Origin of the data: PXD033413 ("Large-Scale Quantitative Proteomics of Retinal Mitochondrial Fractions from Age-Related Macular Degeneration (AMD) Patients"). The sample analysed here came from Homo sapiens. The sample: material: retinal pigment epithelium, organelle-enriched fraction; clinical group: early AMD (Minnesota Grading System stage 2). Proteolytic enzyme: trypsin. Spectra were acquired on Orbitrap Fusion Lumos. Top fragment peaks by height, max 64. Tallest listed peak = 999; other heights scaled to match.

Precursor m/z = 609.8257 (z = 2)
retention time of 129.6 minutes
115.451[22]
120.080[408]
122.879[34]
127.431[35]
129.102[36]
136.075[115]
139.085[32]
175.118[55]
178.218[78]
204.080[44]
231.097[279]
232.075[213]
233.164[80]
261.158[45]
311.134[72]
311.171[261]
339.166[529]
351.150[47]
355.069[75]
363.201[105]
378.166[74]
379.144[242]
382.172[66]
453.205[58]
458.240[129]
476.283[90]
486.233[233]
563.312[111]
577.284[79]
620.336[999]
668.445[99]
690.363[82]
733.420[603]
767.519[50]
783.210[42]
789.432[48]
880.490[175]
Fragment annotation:
- y1, 175.118
- y3, 363.201
- y4, 476.283
- y5, 563.312
- y6, 620.336
- y7, 733.420
- y8, 880.490
- b3, 339.166
- b4, 486.233
- a3, 311.171
- a4, 458.240
- int. LF-CO, 233.164
- int. LF, 261.158
- imm F, 120.080
Proposed peptides: {"[Gln->pyro-Glu]-QNLFLGSLTSR": "99%"}
Calculated monoisotopic mass: 1217.6404 Da
Error: -2.9 ppm
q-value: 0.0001
Source protein: Mitochondrial import inner membrane translocase subunit TIM50 (TIMM50, Q3ZCQ8)
Residues: 335-345
Order not shown by the fragments: Q1-L3, T9-S10